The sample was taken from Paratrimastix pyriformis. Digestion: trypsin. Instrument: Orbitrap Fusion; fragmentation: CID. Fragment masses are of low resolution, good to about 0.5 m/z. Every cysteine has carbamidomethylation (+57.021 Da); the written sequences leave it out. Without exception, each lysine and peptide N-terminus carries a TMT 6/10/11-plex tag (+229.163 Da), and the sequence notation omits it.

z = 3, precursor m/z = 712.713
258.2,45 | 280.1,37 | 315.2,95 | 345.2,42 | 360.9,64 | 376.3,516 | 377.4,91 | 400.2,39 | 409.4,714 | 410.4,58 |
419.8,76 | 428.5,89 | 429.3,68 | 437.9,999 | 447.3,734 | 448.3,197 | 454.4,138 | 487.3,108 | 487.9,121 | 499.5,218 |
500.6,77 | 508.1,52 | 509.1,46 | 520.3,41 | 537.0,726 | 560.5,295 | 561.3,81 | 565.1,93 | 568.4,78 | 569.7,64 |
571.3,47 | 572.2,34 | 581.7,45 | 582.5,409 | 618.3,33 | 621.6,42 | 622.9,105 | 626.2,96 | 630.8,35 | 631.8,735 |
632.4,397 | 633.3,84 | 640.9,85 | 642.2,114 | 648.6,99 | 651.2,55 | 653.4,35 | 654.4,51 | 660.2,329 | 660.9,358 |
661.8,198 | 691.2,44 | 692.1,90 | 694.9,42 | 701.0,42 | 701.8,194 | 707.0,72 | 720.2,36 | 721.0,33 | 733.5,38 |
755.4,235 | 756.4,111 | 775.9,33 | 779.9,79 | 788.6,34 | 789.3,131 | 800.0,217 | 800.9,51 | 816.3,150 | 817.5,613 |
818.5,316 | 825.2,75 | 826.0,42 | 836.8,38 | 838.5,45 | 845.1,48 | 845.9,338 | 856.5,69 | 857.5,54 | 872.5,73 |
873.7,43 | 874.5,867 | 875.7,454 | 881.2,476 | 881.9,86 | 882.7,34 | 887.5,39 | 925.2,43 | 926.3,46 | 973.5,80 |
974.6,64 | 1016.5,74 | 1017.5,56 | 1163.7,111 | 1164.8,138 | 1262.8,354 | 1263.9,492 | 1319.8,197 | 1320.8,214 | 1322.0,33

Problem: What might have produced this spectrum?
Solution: DPEALTCFVGPCLAK
Confidence in the match: 0.99

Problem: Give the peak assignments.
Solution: y1 at 376.3; y2 at 447.3; y3 at 560.5; y5 at 817.5; y5++ at 409.4; y6 at 874.5; y6++ at 437.9; y7++ at 487.3; y9++ at 640.9; b1 at 345.2; b3 at 571.3; b4 at 642.2; b5 at 755.4; b7 at 1016.5; b8 at 1163.7; b8++ at 582.5; b9 at 1262.8; b9++ at 631.8; b10 at 1319.8; b10++ at 660.2; b12++ at 789.3; b14++ at 881.2; b6-H2O at 838.5; b9-H2O++ at 622.9; b12-H2O++ at 779.9; y1 isotope at 377.4; y2 isotope at 448.3; y3 isotope at 561.3; b5 isotope at 756.4; y5 isotope at 818.5; b7 isotope at 1017.5

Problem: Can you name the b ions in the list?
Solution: b1, b3, b4, b5, b7, b8, b9, b10, b12 and b14.

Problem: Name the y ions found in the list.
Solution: y1, y2, y3, y5, y6, y7 and y9.